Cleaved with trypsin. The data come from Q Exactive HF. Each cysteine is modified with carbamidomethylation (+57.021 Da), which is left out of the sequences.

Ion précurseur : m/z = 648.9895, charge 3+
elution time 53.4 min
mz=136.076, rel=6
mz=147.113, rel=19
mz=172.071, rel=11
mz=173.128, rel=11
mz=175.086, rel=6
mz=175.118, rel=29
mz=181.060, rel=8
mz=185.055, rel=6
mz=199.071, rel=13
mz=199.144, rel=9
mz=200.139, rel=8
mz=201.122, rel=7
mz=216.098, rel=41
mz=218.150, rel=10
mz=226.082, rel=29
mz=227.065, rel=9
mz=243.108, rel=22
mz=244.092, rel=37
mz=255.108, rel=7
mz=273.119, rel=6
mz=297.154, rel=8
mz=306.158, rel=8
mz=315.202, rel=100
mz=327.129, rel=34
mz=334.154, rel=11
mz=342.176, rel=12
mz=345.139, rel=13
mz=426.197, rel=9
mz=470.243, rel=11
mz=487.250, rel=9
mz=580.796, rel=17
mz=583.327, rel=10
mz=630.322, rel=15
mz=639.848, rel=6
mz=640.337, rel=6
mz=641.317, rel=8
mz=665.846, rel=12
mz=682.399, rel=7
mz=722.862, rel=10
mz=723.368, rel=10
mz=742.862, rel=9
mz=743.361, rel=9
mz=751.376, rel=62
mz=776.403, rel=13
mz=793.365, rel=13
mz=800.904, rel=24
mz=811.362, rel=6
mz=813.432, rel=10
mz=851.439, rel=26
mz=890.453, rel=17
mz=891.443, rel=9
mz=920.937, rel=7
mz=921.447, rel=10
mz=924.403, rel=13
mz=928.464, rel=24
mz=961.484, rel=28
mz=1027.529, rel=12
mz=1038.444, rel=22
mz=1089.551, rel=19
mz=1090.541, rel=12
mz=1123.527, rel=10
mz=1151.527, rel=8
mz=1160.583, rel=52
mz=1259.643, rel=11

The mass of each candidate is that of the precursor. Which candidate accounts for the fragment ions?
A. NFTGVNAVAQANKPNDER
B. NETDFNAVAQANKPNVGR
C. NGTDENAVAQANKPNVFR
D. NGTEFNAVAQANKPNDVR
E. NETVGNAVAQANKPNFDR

Best fit: E
Matched fragment ions of the b and y series: 1 for A, 5 for B, 3 for C, 3 for D and 16 for E.

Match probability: 0.99
Peak identities: {"y14++": 751.376, "y10+": 1160.583, "a2+": 216.098, "b2+": 244.092, "b3-H2O+": 327.129, "y1+": 175.118, "b2-H2O+": 226.082, "y8+": 961.484, "y16++": 851.439, "y15++": 800.904, "int GNA": 243.108, "y9+": 1089.551, "y10++": 580.796, "y7+": 890.453, "y11++": 630.322, "b3+": 345.139, "y6+": 776.403, "int VGNA": 342.176, "y12++": 665.846, "int GN": 172.071, "int TV-CO": 173.128, "y11+": 1259.643, "y13++ M+1": 723.368, "y13++": 722.862, "y14-NH3++ M+1": 743.361, "b4-H2O+": 426.197, "y14-NH3++": 742.862, "b2-NH3+": 227.065, "b12-H2O+": 1151.527, "int TV": 201.122, "y2-NH3+": 273.119}